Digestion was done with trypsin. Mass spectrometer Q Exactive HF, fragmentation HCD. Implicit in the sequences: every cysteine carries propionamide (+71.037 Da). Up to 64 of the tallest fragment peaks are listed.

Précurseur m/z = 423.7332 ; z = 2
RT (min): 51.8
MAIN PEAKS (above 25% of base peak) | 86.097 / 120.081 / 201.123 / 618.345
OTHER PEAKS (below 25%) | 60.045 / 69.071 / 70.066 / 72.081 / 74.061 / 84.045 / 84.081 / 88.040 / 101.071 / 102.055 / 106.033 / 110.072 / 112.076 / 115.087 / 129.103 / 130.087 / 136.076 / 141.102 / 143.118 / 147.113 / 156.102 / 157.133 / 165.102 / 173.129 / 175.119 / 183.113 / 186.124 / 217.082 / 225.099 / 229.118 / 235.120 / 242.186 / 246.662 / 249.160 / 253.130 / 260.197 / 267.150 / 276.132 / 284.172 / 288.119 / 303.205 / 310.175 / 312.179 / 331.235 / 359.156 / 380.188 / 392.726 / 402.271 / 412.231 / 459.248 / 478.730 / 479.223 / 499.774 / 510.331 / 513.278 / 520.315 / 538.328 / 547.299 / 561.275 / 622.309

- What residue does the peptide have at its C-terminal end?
  K = lysine.

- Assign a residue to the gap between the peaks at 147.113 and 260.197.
  Observed difference: 113.084. Matching residue: leucine or isoleucine (L/I). Residue mass: 113.084.

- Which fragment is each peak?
  - immonium S, 60.045
- immonium E-18, 84.045
- immonium K-17, 84.081
- immonium L/I, 86.097
- a1, 88.040
- immonium E, 102.055
- y1-18, 129.103
- y1-17, 130.087
- y1, 147.113
- a2, 201.123
- b2, 229.118
- y2-18, 242.186
- y2, 260.197
- SEA internal, 288.119
- y3, 331.235
- SEAA internal, 359.156
- y4, 402.271
- y6, 618.345

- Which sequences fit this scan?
  DISEAALK (prob. 0.99)

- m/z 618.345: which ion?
  What appears at m/z 618.345 is y6, namely the last 6 residues (SEAALK), charge 1+.

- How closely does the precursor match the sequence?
  The calculated m/z equals 423.7320; accordingly, the error equals +2.8 ppm.

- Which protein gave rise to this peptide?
  Small ribosomal subunit protein mS39 (PTCD3, Q96EY7), residues 151 to 158.